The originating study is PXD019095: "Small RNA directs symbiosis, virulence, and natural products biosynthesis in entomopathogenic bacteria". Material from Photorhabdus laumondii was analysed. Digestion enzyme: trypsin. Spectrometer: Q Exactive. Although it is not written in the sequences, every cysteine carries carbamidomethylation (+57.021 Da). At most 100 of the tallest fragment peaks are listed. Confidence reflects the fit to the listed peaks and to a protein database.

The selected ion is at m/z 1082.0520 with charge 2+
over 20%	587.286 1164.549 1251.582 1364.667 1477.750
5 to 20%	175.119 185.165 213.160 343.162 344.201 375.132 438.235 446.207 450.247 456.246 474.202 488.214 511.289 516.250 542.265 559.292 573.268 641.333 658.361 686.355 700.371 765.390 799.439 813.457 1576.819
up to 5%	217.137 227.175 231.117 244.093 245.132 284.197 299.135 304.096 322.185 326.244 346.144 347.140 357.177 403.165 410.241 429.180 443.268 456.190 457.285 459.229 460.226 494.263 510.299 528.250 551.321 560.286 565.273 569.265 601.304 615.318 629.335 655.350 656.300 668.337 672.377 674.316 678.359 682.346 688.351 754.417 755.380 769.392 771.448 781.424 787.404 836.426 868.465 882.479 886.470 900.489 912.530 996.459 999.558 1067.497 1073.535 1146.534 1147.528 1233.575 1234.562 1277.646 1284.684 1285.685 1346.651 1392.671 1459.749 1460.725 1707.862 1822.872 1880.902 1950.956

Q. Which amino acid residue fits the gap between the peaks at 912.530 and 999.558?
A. Spacing 87.028 -> serine (S), residue mass 87.032.

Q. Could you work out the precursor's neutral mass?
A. By the relation M = (m/z − 1.00728) × 2, M is 2162.089 Da.

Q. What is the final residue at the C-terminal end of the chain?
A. Arginine (R)

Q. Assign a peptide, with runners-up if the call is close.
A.
  LVAGDMVLLSPACASLDQFR [99%]

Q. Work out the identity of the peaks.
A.
y1: 175.119
y2: 322.185
y3: 450.247
y4: 565.273
y5: 678.359
y6: 765.390
y7: 836.426
y8: 996.459
y9: 1067.497
y10: 1164.549
y11: 1251.582
y12: 1364.667
y13: 1477.750
y14: 1576.819
y15: 1707.862
y16: 1822.872
y18: 1950.956
b2: 213.160
b3: 284.197
b5: 456.246
b6: 587.286
b7: 686.355
b8: 799.439
b9: 912.530
b10: 999.558
y10-H2O: 1146.534
y10-NH3: 1147.528
y11-H2O: 1233.575
y11-NH3: 1234.562
y12-H2O: 1346.651
y12-NH3(2+): 674.316
y13-H2O: 1459.749
y13-NH3: 1460.725
b5-H2O: 438.235
b8-H2O: 781.424
a2: 185.165
a6: 559.292
a7: 658.361
a8: 771.448
prec-NH3(2+): 1073.535
internal LL: 227.175
internal MV: 231.117
internal DQ: 244.093
internal GDM: 304.096
internal VLL: 326.244
internal VAGD: 343.162
internal MVL: 344.201
internal DMV: 346.144
internal LDQ: 357.177
internal AGDM: 375.132
internal GDMV: 403.165
internal MVLL: 457.285
internal DMVL: 459.229
a6+i: 560.286

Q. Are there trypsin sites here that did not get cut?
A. Count: 0.

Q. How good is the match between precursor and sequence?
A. A theoretical m/z of 1082.0505 puts the error at +1.4 ppm.

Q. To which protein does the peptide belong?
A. UDP-N-acetylmuramoylalanine--D-glutamate ligase (murD, Q7N145), residues 400 to 419.